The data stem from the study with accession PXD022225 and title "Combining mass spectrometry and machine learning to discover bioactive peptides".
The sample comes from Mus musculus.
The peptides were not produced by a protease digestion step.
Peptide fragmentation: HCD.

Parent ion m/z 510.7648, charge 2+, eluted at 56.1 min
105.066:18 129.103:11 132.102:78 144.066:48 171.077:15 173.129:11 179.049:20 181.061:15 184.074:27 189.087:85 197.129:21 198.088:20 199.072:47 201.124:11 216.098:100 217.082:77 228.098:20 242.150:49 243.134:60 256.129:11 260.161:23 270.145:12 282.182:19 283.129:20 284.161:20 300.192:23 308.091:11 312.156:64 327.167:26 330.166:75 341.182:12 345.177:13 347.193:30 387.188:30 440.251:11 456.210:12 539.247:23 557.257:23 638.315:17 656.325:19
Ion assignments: y1 (132.102); TV-CO internal (173.129); a2 (189.087); SQ-H2O internal (198.088); b2-H2O (199.072); TV internal (201.124); SQ internal (216.098); b2 (217.082); y2-H2O (242.150); y2-NH3 (243.134); y2 (260.161); b3-H2O (312.156); b3 (330.166); GSTV internal (345.177); y3 (347.193); b4 (387.188); b5-H2O (456.210); b6-H2O (557.257); b7-H2O (656.325)
Ranking:
1. DTLGSTVSQL: near certain
Explained intensity: 68% | Bonds covered: 6 of 9 | Neutral mass: 1019.515 Da | Residues whose order the peaks leave open: D1-T2, S5-V7